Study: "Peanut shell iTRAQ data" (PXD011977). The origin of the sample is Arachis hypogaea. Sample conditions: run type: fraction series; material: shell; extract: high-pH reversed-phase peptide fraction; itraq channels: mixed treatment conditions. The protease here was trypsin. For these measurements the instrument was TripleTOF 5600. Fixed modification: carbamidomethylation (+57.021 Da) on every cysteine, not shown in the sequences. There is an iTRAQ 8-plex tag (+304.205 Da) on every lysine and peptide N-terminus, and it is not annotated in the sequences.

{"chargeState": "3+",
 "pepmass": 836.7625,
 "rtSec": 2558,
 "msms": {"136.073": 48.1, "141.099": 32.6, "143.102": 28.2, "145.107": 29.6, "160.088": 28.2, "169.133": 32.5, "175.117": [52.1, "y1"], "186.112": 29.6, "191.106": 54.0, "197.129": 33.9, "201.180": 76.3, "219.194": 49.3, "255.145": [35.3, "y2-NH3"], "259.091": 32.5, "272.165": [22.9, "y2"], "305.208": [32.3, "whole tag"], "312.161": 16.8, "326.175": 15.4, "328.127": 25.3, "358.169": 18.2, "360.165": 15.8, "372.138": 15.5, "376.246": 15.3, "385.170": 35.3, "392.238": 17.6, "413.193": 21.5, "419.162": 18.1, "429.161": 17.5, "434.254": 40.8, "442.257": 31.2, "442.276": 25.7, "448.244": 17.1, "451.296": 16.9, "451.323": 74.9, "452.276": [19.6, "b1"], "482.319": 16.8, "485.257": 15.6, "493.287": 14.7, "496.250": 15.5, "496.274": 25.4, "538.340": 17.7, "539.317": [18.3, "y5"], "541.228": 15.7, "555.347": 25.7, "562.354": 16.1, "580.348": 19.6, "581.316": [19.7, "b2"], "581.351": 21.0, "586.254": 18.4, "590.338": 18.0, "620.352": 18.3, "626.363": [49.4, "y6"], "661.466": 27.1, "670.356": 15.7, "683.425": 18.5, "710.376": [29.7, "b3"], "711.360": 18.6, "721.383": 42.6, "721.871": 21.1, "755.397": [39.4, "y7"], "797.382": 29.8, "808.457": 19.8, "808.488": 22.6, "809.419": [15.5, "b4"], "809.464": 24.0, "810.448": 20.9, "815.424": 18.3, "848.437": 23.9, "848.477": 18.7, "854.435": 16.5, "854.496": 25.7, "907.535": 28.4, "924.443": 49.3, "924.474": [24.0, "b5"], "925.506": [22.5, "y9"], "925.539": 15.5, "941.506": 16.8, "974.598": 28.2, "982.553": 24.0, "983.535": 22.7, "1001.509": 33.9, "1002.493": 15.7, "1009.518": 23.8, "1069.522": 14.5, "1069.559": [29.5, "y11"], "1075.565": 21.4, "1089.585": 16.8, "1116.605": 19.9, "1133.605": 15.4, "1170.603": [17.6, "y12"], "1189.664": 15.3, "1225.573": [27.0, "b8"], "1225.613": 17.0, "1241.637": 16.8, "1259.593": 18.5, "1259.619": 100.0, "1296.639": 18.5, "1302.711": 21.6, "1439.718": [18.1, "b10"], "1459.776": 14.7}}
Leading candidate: FEEVDVSDLTSGAVESGPLPR 99%
Elemental formula: C102[13C]7H174N27[15N]O39
Calculated mass: 2507.2698 Da
Error: -1.7 ppm
Bonds covered: 14 of 20
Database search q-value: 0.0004
Residues whose order the peaks leave open: V6-D8, S11-G12, A13-V14, G17-L19